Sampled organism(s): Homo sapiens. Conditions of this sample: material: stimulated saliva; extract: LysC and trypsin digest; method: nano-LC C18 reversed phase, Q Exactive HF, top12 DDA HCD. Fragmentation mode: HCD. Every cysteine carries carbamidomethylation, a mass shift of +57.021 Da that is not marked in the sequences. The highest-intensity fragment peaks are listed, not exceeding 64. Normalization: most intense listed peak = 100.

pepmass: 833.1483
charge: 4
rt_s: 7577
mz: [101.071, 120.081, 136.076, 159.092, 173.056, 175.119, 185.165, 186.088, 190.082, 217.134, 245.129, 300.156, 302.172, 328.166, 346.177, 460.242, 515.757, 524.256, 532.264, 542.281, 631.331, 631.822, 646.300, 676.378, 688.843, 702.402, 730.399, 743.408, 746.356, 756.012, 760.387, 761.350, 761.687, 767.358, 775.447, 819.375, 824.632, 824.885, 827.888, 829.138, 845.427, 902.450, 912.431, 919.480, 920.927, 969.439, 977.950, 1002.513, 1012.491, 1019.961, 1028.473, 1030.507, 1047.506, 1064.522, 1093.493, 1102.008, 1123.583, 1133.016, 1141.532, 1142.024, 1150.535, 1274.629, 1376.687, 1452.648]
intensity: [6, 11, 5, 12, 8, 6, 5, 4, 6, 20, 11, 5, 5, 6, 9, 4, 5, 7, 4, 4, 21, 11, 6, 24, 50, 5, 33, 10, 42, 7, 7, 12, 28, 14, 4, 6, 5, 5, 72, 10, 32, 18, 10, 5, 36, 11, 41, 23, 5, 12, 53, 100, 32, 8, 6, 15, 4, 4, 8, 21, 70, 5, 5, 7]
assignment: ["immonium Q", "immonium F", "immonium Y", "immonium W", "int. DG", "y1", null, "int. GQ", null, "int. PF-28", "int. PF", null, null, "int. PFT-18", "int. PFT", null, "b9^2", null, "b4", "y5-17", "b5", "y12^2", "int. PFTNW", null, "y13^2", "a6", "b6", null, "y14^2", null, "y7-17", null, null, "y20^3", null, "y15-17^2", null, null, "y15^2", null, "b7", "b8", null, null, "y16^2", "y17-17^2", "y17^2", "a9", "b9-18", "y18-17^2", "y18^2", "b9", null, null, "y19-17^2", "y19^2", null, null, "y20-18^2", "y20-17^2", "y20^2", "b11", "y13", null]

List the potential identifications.
NFRNVVDGQPFTNWYDNGSNQVAFGRGNR
ID confidence: 0.99

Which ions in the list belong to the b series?
b4, b5, b6, b7, b8, b9 and b11.

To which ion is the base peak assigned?
Ion b9 is the peak at m/z 1030.507: the first 9 residues (NFRNVVDGQ), charge 1+.

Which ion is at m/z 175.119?
Ion: y1. m/z: 175.119. Corresponds to the last residue (R), charge 1+.